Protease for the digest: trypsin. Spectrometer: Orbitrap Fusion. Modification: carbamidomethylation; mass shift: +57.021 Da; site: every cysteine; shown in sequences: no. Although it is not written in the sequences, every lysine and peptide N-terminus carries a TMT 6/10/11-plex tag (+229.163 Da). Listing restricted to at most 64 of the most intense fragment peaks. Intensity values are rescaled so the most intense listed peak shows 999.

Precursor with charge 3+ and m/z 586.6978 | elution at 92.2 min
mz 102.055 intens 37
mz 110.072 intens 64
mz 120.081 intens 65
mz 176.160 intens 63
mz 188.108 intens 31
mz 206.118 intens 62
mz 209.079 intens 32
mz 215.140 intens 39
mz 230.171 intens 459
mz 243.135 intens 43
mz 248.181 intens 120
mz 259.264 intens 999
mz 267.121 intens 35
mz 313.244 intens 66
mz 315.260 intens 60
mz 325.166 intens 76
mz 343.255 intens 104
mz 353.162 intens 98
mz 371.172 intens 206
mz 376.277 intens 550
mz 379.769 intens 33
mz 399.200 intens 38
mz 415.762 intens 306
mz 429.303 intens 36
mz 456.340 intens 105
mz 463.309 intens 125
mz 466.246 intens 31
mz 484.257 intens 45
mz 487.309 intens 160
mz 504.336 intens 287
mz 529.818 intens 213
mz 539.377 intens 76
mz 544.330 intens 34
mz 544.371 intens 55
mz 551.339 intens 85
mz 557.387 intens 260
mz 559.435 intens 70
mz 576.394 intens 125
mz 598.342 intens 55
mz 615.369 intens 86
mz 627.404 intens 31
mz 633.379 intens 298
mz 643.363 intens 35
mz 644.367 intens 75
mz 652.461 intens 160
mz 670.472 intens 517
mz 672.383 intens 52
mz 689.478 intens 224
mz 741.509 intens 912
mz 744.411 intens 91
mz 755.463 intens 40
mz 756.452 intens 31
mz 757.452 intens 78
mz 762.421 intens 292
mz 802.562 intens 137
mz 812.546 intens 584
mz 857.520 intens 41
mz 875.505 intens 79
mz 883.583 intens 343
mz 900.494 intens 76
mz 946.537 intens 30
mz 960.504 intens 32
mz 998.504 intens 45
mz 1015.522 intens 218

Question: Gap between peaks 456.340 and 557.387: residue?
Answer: That is a gap of 101.047, so it matches threonine (T) (residue mass 101.048).

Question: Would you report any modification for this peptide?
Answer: No modifications to list.

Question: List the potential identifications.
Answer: IITLAAALEEQK
Confidence: almost certain
Other possibilities: n/a

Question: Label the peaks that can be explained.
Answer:
376.28: y1
504.34: y2
633.38: y3
762.42: y4
875.51: y5
946.54: y6
343.26: b1
456.34: b2
557.39: b3
670.47: b4
741.51: b5
812.55: b6
883.58: b7
487.31: y2-NH3
615.37: y3-H2O
744.41: y4-H2O
643.36: y10-NH3++
539.38: b3-H2O
652.46: b4-H2O
315.26: a1
215.14: IT internal
243.14: LE internal
102.06: E immonium
230.17: whole tag

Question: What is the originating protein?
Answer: Stage V sporulation protein D (spoVD, Q03524), residues 298 to 309.

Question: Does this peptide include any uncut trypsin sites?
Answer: Missed cleavages: none.

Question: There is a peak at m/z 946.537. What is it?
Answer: Peak m/z 946.537 -> y6: the last 6 residues (ALEEQK), charge 1+.

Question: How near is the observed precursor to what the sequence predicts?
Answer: theoretical_mz=586.6974; error=+0.6 ppm.